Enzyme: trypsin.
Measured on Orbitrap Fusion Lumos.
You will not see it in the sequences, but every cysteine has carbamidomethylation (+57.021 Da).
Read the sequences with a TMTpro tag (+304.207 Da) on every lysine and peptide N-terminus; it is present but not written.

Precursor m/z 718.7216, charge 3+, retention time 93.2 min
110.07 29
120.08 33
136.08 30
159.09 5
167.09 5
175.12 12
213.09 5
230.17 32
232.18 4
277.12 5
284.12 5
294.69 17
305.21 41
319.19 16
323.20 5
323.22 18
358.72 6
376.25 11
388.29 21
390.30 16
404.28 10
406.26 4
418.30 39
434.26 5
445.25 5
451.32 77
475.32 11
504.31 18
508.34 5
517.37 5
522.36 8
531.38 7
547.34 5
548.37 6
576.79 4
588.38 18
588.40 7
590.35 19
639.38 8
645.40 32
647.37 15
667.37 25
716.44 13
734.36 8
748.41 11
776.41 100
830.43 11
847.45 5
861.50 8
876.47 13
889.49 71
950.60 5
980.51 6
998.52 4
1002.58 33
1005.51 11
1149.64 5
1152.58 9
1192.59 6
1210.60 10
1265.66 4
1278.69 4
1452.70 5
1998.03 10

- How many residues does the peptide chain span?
  14 residues in total.

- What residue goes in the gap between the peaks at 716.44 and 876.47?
  For a gap of 160.03, the match is cysteine (C) with carbamidomethylation, with residue mass 160.03.

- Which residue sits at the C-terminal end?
  The residue is lysine (K).

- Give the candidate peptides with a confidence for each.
  LGDGELLFECAGHK, 0.99

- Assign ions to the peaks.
  * 110.07 = Imm-H
* 120.08 = Imm-F
* 277.12 = int FE
* 294.69 = y2++
* 305.21 = intact tag
* 323.20 = y3++
* 358.72 = y4++
* 390.30 = a1
* 418.30 = b1
* 451.32 = y1
* 475.32 = b2
* 576.79 = y7++
* 588.38 = y2
* 590.35 = b3
* 645.40 = y3
* 647.37 = b4
* 716.44 = y4
* 748.41 = a5
* 776.41 = b5
* 861.50 = a6
* 876.47 = y5
* 889.49 = b6
* 1002.58 = b7
* 1005.51 = y6
* 1149.64 = b8
* 1152.58 = y7
* 1265.66 = y8
* 1278.69 = b9